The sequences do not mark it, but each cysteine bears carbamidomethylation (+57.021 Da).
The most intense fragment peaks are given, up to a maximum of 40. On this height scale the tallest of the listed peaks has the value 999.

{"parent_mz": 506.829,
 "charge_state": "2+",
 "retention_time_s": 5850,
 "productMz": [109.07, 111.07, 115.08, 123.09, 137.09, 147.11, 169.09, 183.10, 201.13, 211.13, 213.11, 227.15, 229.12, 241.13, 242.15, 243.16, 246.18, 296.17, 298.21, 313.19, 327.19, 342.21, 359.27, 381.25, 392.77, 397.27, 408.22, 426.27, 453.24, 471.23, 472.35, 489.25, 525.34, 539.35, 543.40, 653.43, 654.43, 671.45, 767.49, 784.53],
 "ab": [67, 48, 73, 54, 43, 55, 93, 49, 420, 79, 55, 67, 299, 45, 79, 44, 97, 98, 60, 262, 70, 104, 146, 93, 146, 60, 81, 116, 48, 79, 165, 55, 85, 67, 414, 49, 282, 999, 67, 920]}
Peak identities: 147.11 = y(1) | 246.18 = y(2) | 359.27 = y(3) | 472.35 = y(4) | 671.45 = y(6) | 784.53 = y(7) | 392.77 = y(7)²⁺ | 229.12 = b(2) | 654.43 = y(6)-NH3 | 767.49 = y(7)-NH3 | 453.24 = b(4)-NH3 | 201.13 = a(2) | 298.21 = internal ALL | 313.19 = internal IQA
Candidates, best first:
1. DLIQALLVK: 0.99
PTMs: none
Molecular formula: C47H85N11O13
Calculated mass: 1011.6328 Da
Bonds covered: 6 of 8
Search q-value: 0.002

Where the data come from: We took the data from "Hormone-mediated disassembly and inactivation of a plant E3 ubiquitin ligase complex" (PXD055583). Species of origin: Arabidopsis thaliana. Protease: trypsin. Instrument used: TripleTOF 5600.